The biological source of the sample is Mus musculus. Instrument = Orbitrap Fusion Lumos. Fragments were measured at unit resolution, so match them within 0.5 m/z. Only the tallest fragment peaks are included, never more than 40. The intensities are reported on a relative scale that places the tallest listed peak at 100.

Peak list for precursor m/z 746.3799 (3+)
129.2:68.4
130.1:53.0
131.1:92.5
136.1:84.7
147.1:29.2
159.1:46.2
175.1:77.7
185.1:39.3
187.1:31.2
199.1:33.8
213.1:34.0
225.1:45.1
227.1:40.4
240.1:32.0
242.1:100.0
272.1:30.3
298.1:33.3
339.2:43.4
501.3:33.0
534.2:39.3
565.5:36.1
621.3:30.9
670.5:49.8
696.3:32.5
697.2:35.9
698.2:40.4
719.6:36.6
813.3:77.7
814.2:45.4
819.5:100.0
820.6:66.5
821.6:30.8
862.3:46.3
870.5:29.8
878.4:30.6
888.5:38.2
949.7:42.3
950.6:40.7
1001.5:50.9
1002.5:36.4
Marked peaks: 136.1 is imm(Y), 175.1 is y1, 242.1 is b2, 534.2 is y4, 621.3 is y5, 719.6 is y12++, 813.3 is y14++ or y15-H3PO4++, 819.5 is y7, 820.6 is y7 isotope, 862.3 is y15++, 870.5 is y16-H3PO4++, 888.5 is y8-H3PO4, 1001.5 is y9-H3PO4, 1002.5 is y9-H3PO4 isotope
Putative IDs:
1. LQTGDPTSPIKLS[Phospho]PTSPVYR: probable
Calculated mass: 2236.1141 Da | Mass error: +1.7 ppm | Bonds covered: 7 of 19 | Residues whose order the peaks leave open: L1-Q2, T3-D5, P6-S8, P9-S13, P14-T15, P17-Y19